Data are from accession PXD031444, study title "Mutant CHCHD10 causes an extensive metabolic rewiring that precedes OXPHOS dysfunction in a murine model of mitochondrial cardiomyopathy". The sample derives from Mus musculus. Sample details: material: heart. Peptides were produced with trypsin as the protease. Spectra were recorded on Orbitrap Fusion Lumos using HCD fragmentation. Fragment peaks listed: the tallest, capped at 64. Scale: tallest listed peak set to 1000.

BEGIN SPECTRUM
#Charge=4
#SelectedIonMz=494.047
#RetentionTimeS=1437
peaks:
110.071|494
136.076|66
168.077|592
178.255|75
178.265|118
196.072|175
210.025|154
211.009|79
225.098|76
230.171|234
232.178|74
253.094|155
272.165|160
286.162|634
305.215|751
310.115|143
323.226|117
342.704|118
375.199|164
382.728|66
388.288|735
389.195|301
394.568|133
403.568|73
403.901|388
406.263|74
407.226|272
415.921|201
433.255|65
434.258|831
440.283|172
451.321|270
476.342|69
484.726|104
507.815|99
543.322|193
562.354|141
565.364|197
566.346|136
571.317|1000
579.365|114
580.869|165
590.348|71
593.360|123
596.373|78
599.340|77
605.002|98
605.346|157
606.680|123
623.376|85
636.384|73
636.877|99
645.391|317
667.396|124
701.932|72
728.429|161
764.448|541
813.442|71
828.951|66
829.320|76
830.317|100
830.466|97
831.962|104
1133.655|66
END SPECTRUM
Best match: (+304.21)-EHIEK(+304.21)YK(+304.21)N (prob. 99%)
PTMs: a TMTpro tag on the N-terminus, a TMTpro tag on K5 and a TMTpro tag on K7
Molecular formula: C71[13C]21H148N16[15N]6O24
Theoretical neutral mass: 1972.1563 Da
Matched intensity: 45%
Bond coverage: 6 of 7
Protein match: Medium-chain specific acyl-CoA dehydrogenase, mitochondrial (Acadm, P45952)
Organism: Mus musculus
Precursor neutral mass: 1972.159 Da
Residues whose order the peaks leave open: K7-N8
Ion assignments: 565.364 is y2, 728.429 is y3, 580.869 is y4 2+, 645.391 is y5 2+, 701.932 is y6 2+, 434.258 is b1, 571.317 is b2, 286.162 is b2 2+, 342.704 is b3 2+, 813.442 is b4, 407.226 is b4 2+, 623.376 is b5 2+, 415.921 is b5 3+, 636.384 is y5-H2O 2+, 636.877 is y5-NH3 2+, 406.263 is a1, 543.322 is a2, 110.071 is immonium H, 136.076 is immonium Y, 305.215 is whole tag